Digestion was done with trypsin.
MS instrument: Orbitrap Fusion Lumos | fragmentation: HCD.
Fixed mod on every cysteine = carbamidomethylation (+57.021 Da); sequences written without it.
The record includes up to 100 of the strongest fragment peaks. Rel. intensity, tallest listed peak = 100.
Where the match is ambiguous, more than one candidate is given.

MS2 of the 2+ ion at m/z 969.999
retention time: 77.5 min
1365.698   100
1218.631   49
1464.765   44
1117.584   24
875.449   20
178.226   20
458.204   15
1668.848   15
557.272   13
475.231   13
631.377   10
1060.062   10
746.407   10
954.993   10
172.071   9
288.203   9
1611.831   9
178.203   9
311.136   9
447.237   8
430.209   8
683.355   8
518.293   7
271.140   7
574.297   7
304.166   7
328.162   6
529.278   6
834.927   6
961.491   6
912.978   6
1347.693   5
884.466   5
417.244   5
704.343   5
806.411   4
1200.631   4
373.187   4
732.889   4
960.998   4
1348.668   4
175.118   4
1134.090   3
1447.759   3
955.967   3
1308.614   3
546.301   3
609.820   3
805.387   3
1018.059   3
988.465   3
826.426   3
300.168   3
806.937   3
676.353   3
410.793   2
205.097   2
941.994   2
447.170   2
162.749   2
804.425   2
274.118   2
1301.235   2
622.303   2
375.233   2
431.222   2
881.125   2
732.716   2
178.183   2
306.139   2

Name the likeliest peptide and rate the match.
GNVGFVFTK(gg)EDLTEIR, probability 0.95

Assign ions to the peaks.
y10 = 1365.698, y9 = 1218.631, y11 = 1464.765, y8 = 1117.584, y7 = 875.449, b5-NH3 = 458.204, y13 = 1668.848, b6-NH3 = 557.272, b5 = 475.231, y5 = 631.377, y6 = 746.407, b2 = 172.071, y2 = 288.203, y12 = 1611.831, b4-NH3 = 311.136, a5 = 447.237, y10 2+ = 683.355, y4 = 518.293, b3 = 271.140, b6 = 574.297, internal VGF = 304.166, b4 = 328.162, y13 2+ = 834.927, precursor-NH3 2+ = 961.491, y10-H2O = 1347.693, y14 2+ = 884.466, y3 = 417.244, b7-NH3 = 704.343, y12 2+ = 806.411, y9-H2O = 1200.631, y11 2+ = 732.889, precursor-H2O 2+ = 960.998, y10-NH3 = 1348.668, y1 = 175.118, y11-NH3 = 1447.759, b11 = 1308.614, a6 = 546.301, y9 2+ = 609.820, b8-NH3 = 805.387, y13-NH3 2+ = 826.426, a4 = 300.168, internal GF = 205.097